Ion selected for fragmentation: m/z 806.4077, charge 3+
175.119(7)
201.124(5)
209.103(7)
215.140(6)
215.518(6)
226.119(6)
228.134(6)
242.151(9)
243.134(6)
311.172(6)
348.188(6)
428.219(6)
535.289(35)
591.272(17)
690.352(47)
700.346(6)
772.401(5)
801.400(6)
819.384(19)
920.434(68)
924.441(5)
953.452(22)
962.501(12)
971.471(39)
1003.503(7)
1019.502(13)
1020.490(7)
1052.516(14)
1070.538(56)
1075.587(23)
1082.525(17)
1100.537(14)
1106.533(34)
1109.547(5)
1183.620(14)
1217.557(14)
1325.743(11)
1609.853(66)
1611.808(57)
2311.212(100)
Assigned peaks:
y3 +NSK: 348.188
y5 +NE: 591.272
y7 +EV: 819.384
y8 +T: 920.434
y9 +V: 1019.502
y10 +S: 1106.533
b9: 971.471
b10 +V: 1070.538
b11 +L: 1183.620
y11-NH3: 1217.557
b9-H2O: 953.452
int(VT): 201.124
int(PQ): 226.119
int(LQ): 242.151
Possible identities:
1) LPQTATETEVLQSVTEVNENSK 90%
Theoretical neutral mass: 2416.1969 Da | Precursor mass error: +1.8 ppm | Bonds covered: 9 of 21 | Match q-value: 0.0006 | Taxon: Danio rerio | Neutral mass: 2416.201 Da

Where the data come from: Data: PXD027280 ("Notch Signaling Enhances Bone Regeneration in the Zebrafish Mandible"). Organism: Danio rerio. The sample: material: regenerating mandible tissue. Proteins were proteolysed with trypsin. Data were collected on Q Exactive HF. These are deconvoluted peaks, so an ion of higher charge, the precursor included, can appear at its 1+ m/z.